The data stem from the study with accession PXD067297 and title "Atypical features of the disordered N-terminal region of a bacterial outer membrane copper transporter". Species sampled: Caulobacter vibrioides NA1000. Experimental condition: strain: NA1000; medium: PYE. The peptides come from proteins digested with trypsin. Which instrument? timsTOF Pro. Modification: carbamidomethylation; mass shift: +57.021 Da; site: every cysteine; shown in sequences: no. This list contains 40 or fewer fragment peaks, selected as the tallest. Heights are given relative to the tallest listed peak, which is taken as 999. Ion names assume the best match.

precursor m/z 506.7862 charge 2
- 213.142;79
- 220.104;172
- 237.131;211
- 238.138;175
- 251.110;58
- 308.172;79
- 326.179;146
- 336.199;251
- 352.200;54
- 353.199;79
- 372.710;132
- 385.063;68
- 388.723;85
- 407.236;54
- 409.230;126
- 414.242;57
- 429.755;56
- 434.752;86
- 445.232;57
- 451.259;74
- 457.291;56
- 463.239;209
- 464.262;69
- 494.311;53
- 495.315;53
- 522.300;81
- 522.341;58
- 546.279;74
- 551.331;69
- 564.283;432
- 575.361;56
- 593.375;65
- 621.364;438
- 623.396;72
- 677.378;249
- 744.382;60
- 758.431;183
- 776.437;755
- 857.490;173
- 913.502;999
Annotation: y8 at 913.502 | y7 at 776.437 | y5 at 564.283 | b3 at 336.199 | y6 at 677.378 | b2 at 237.131 | y4 at 463.239 | y7-H2O at 758.431 | b8 at 857.490 | y3 at 326.179 | b7++ at 372.710 | y7++ at 388.723 | y3-H2O at 308.172 | y5-H2O at 546.279 | y4-H2O at 445.232
Sequence: VHVLTHGLH 0.99
Modifications: none; Calculated mass: 1011.5614 Da; Error: -3.5 ppm; Bond coverage: 8 of 8; Protein match: Branched-chain-amino-acid aminotransferase (ilvE, A0A0H3CB77); Residues: 27-35; Taxon: Caulobacter vibrioides; Order not shown by the fragments: none